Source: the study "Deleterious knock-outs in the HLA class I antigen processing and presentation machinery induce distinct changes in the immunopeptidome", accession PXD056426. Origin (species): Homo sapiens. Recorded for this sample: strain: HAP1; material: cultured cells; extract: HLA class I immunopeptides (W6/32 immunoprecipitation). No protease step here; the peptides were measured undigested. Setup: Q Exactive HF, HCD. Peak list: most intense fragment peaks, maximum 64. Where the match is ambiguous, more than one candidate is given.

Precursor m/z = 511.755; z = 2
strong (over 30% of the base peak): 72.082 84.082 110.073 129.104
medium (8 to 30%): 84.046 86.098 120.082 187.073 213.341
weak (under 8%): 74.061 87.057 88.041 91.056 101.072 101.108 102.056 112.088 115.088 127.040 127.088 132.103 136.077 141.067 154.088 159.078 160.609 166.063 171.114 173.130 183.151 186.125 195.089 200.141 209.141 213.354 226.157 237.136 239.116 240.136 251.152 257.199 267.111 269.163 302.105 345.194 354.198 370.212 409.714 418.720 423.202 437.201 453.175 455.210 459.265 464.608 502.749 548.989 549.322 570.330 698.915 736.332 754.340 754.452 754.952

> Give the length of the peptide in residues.
9 residues long.

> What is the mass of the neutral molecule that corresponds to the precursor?
From (m/z − 1.00728) × 2 we get 1021.495 Da.

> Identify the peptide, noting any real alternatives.
GEEHTVTHL
ID confidence: 0.99

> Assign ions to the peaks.
y1 at 132.10, y2 at 269.16, y3 at 370.21, y5 at 570.33, y6++ at 354.20, y7++ at 418.72, b2 at 187.07, b4 at 453.18, b7 at 754.34, y2-H2O at 251.15, y6-H2O++ at 345.19, y7-H2O++ at 409.71, b7-H2O at 736.33, b8-H2O++ at 437.20, a2 at 159.08, p-H2O++ at 502.75, imm V at 72.08, imm T at 74.06, imm E-H2O at 84.05, imm L/I at 86.10, imm E at 102.06, imm H at 110.07

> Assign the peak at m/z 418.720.
That peak, m/z 418.720, is y7++: the last 7 residues (EHTVTHL), charge 2+.

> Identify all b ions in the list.
b2, b4 and b7.

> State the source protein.
Tyrosine-protein phosphatase non-receptor type 3 (PTPN3, P26045), residues 796 to 804.